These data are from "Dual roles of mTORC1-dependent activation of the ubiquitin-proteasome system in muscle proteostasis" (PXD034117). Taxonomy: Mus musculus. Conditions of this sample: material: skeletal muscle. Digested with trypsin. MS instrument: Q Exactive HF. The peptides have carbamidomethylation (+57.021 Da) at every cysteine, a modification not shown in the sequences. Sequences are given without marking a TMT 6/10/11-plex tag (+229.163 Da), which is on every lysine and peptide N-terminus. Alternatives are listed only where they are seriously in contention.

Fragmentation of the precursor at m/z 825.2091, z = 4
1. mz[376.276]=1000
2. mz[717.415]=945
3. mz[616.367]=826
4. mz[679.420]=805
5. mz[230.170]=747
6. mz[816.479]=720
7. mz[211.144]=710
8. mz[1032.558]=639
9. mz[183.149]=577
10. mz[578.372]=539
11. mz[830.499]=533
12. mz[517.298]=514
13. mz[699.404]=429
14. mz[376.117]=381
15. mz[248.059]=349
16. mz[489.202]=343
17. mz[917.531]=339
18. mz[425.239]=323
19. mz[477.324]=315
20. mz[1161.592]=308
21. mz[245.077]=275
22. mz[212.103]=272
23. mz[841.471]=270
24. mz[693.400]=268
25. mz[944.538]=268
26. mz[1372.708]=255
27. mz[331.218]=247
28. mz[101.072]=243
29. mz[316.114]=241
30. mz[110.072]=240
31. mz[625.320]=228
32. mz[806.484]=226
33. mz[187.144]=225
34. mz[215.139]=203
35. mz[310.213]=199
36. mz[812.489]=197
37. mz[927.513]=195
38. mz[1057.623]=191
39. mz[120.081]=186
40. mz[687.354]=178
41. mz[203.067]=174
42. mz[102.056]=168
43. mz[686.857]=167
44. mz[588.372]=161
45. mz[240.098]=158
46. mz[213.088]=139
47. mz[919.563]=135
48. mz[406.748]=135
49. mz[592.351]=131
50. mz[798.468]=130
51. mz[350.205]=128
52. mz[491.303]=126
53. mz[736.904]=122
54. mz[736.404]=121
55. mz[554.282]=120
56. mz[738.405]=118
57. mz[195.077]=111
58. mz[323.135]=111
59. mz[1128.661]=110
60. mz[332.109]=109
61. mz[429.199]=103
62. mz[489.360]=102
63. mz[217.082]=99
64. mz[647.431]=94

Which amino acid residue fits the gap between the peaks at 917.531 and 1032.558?
A residue mass of 115.027, that of aspartate (D), matches the observed gap of 115.027.

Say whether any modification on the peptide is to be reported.
No, none to report.

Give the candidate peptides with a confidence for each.
TWVTLSDEQTILPLVDEALQHTTTK [confident, 99%]

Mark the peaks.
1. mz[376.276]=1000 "y1"
2. mz[717.415]=945 "b4"
3. mz[616.367]=826 "b3"
4. mz[679.420]=805 "y4"
5. mz[230.170]=747 "cleaved tag"
6. mz[816.479]=720 "y5"
7. mz[211.144]=710 "LP internal"
8. mz[1032.558]=639 "b7"
9. mz[183.149]=577 "LP-CO internal"
10. mz[578.372]=539 "y3"
11. mz[830.499]=533 "b5"
12. mz[517.298]=514 "b2"
13. mz[699.404]=429 "b4-H2O"
14. mz[376.117]=381 "?"
15. mz[248.059]=349 "?"
16. mz[489.202]=343 "?"
17. mz[917.531]=339 "b6"
18. mz[425.239]=323 "PLVD internal"
19. mz[477.324]=315 "y2"
20. mz[1161.592]=308 "b8"
21. mz[245.077]=275 "DE internal"
22. mz[212.103]=272 "?"
23. mz[841.471]=270 "y13++"
24. mz[693.400]=268 "?"
25. mz[944.538]=268 "y6"
26. mz[1372.708]=255 "?"
27. mz[331.218]=247 "b1"
28. mz[101.072]=243 "imm Q"
29. mz[316.114]=241 "DEA internal"
30. mz[110.072]=240 "imm H"
31. mz[625.320]=228 "PLVDEA internal"
32. mz[806.484]=226 "?"
33. mz[187.144]=225 "TL-CO internal"
34. mz[215.139]=203 "TL internal"
35. mz[310.213]=199 "PLV internal"
36. mz[812.489]=197 "b5-H2O"
37. mz[927.513]=195 "y6-NH3"
38. mz[1057.623]=191 "y7"
39. mz[120.081]=186 "?"
40. mz[687.354]=178 "?"
41. mz[203.067]=174 "SD internal"
42. mz[102.056]=168 "imm E"
43. mz[686.857]=167 "?"
44. mz[588.372]=161 "a3"
45. mz[240.098]=158 "?"
46. mz[213.088]=139 "?"
47. mz[919.563]=135 "?"
48. mz[406.748]=135 "?"
49. mz[592.351]=131 "?"
50. mz[798.468]=130 "y5-H2O"
51. mz[350.205]=128 "?"
52. mz[491.303]=126 "?"
53. mz[736.904]=122 "y11++ 13C"
54. mz[736.404]=121 "y11++"
55. mz[554.282]=120 "PLVDE internal"
56. mz[738.405]=118 "?"
57. mz[195.077]=111 "?"
58. mz[323.135]=111 "?"
59. mz[1128.661]=110 "y8"
60. mz[332.109]=109 "SDE internal"
61. mz[429.199]=103 "DEAL internal"
62. mz[489.360]=102 "?"
63. mz[217.082]=99 "DE-CO internal"
64. mz[647.431]=94 "?"

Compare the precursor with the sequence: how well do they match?
Calc. m/z 825.2050, error +4.9 ppm.